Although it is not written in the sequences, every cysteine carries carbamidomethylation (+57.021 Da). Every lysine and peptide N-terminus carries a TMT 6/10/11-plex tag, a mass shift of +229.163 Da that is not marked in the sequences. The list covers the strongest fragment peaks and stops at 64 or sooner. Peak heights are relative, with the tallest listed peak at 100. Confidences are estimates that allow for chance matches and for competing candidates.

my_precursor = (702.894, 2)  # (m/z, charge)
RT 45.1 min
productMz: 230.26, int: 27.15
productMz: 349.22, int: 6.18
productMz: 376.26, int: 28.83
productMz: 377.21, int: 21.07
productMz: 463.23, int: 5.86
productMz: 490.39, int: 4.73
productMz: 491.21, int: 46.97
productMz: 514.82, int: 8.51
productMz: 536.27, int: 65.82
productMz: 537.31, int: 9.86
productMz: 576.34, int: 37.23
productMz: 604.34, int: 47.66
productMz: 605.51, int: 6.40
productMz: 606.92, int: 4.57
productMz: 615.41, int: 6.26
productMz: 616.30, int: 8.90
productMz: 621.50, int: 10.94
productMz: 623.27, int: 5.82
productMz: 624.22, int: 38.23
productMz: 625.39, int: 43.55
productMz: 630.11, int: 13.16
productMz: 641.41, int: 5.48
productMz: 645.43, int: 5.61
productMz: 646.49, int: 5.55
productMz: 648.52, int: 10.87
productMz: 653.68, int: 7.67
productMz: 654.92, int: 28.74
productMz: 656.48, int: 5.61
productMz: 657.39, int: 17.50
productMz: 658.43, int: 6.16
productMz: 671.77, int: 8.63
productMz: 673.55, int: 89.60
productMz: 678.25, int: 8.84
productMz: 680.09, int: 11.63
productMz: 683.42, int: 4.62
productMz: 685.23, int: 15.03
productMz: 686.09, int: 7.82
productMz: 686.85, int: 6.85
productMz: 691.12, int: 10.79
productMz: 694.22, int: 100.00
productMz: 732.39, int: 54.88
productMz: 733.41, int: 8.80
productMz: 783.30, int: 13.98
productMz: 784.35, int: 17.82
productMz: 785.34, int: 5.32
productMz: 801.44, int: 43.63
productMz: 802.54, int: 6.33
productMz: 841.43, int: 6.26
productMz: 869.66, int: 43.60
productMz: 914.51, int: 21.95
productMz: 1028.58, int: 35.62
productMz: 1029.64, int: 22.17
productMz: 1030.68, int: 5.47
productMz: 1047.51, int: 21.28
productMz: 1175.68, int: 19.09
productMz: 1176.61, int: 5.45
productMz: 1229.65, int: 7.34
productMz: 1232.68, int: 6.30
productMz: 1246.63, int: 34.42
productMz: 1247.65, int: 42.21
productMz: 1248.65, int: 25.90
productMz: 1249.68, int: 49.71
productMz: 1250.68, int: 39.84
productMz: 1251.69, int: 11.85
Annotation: parent-H2O^2 at 694.22, y3 at 673.55, y2 at 536.27, b4 at 732.39, b3 at 604.34, b2 at 491.21, y4 at 801.44, a3 at 576.34, y6 at 1028.58, y1 at 376.26, y6 isotope at 1029.64, y5 at 914.51, b1 at 377.21, y4-NH3 at 784.35, y2 isotope at 537.31, b4 isotope at 733.41, y6^2 at 514.82, b3 isotope at 605.51, y4 isotope at 802.54, a5 at 841.43, a1 at 349.22, a2 at 463.23, y4-NH3 isotope at 785.34
Best match: FNIQHCK
Assignment confidence: 0.99
Alternative assignments: -
PTMs: only the fixed ones
Protein's organism: Homo sapiens
Residues the ladder does not order: none

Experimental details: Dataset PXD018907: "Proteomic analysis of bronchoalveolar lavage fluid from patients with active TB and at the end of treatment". The sample was taken from Homo sapiens. Conditions of this sample: material: bronchoalveolar lavage fluid supernatant; mixed groups: active TB pretreatment and end of treatment in one TMT set; extract: albumin and IgG depleted, C18 StageTip fractionated peptides; fraction: fraction 7. Digestion: trypsin. Instrument and fragmentation method: Orbitrap Fusion Lumos, CID. Fragment masses are of low resolution, good to about 0.5 m/z.